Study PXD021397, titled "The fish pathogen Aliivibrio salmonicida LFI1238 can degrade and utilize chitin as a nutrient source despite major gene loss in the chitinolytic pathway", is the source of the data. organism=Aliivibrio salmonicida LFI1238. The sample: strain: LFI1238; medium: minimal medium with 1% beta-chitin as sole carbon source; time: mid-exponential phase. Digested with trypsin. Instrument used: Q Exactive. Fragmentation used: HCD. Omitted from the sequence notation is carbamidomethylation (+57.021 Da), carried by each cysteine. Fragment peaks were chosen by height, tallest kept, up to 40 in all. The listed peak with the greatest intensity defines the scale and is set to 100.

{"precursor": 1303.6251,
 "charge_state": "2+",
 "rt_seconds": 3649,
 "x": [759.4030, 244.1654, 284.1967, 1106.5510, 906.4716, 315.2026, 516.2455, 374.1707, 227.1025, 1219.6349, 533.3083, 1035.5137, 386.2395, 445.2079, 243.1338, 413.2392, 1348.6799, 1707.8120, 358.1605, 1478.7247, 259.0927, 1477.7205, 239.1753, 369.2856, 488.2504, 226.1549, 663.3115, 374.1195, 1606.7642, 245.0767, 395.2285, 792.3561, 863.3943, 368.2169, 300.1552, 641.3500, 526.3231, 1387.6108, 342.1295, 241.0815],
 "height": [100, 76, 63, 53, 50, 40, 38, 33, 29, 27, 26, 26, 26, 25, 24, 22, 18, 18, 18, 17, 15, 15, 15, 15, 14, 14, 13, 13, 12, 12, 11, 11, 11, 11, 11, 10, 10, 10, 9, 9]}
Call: LGLLEDEETEEEIAEFPEFAAPK (probable, 95%)
Mods: none | Calculated monoisotopic mass: 2605.2323 Da | Matched intensity: 88% | Bond coverage: 16 of 22 | Source protein: Der GTPase-activating protein YihI (yihI, B6EPL2) | Neutral mass: 2605.236 Da
Interpreted peaks:
759.40  y7
244.17  y2
284.20  b3
1106.55  y10
906.47  y8
315.20  y3
516.25  internal-PEFAA
374.17  internal-EFP
227.10  internal-PE
1219.63  y11
533.31  y5
1035.51  y9
386.24  y4
445.21  internal-AEFP
243.13  internal-LE
413.24  internal-GLLE
1348.68  y12
1707.81  y15
358.16  internal-LED
1478.72  y13 M+1
259.09  internal-EE
1477.72  y13
226.15  y2-H2O
374.12  internal-EDE
1606.76  y14
245.08  internal-ED
641.35  b6
526.32  b5
1387.61  b12
241.08  internal-EE-H2O